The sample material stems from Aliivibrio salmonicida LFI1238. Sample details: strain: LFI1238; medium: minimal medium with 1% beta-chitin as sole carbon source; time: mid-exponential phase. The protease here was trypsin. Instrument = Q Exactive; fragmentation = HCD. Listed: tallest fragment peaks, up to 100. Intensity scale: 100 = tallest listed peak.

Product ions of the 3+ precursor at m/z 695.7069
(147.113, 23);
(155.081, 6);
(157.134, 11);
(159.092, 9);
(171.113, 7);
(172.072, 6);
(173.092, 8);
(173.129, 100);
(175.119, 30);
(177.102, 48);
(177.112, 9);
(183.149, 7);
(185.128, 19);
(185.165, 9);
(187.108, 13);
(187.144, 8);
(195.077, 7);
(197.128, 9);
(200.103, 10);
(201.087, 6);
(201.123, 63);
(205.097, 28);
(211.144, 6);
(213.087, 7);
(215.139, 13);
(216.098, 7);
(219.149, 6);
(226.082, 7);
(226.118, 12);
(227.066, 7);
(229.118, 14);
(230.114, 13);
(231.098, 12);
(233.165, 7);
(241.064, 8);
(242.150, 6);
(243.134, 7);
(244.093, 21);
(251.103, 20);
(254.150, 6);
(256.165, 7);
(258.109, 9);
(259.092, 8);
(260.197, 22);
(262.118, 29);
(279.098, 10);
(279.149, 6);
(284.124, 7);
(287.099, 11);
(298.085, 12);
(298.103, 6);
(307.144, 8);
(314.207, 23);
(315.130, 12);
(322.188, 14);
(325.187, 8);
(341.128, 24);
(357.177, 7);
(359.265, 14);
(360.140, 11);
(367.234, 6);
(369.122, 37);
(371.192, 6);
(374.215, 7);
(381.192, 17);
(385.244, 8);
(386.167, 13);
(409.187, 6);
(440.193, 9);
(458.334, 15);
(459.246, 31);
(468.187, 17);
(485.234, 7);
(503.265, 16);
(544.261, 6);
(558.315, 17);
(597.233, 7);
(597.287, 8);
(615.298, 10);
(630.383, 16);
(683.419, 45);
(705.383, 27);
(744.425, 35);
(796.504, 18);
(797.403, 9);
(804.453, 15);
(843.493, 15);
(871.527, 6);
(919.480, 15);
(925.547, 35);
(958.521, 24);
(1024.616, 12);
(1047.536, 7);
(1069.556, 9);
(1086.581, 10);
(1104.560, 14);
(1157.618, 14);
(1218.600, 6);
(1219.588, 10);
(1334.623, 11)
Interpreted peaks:
m/z 147.11: y1 +K
m/z 260.20: y2 +I
m/z 359.27: y3 +V
m/z 458.33: y4 +V
m/z 630.38: y6 +GD
m/z 744.43: y7 +N
m/z 843.49: y8 +V
m/z 958.52: y9 +D
m/z 1086.58: y10 +Q
m/z 1157.62: y11 +A
m/z 201.12: b2 +SI
m/z 314.21: b3 +L
m/z 385.24: b4 +A
m/z 1069.56: y10-NH3
m/z 367.23: b4-H2O
m/z 797.40: b8-H2O
m/z 173.13: a2
m/z 256.17: int. LAA
m/z 287.10: int. NGD
m/z 315.13: int. AQD
m/z 360.14: int. TEE
m/z 371.19: int. GDVV
m/z 386.17: int. DVNG
Sequences that fit:
1. SILAATEELAQDVNGDVVIK 99%
Modified residues: none
Elemental formula: C90H153N23O33
Calculated mass: 2084.1001 Da
Explained intensity: 32%
Backbone bonds with an ion: 13 of 19
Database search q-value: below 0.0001
Protein match: Argininosuccinate synthase (argG, B6EMN8)
Species: Aliivibrio salmonicida
Measured neutral mass: 2084.099 Da
Residues the ladder does not order: S1-I2, A5-L9, G15-D16